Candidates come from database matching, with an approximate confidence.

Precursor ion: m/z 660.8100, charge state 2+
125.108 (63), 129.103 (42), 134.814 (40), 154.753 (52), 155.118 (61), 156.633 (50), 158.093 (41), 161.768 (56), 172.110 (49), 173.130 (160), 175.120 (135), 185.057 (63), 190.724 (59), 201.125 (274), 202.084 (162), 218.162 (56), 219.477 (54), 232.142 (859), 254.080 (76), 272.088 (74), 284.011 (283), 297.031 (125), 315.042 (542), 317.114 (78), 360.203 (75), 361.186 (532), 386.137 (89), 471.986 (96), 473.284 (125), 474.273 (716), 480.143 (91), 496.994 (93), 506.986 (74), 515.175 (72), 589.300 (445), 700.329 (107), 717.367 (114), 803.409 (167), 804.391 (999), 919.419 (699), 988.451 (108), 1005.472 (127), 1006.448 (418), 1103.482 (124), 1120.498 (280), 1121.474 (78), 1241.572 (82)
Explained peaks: y1+ at 175.120, y2+ at 232.142, y3+ at 361.186, y4+ at 474.273, y5+ at 589.300, y7+ at 804.391, y8+ at 919.419, y9+ at 1006.448, y10+ at 1120.498, b2+ at 201.125, y1-NH3+ at 158.093, y6-NH3+ at 700.329, y9-H2O+ at 988.451, a2+ at 173.130, int. SN at 202.084, int. NSD at 317.114
Best match: LSNSDSQDIQ(deam)GR
Assignment confidence: 98%
Other possibilities: none
Monoisotopic mass: 1319.5953 Da; Precursor mass error: +7.6 ppm; Intensity explained: 66%; Backbone bonds with an ion: 9 of 11; Protein: TRAF-type zinc finger domain-containing protein 1 (TRAFD1, O14545); Protein positions: 486-497; Taxon: Homo sapiens

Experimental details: The sample comes from Homo sapiens. Protein cleavage by trypsin. These are HCD spectra.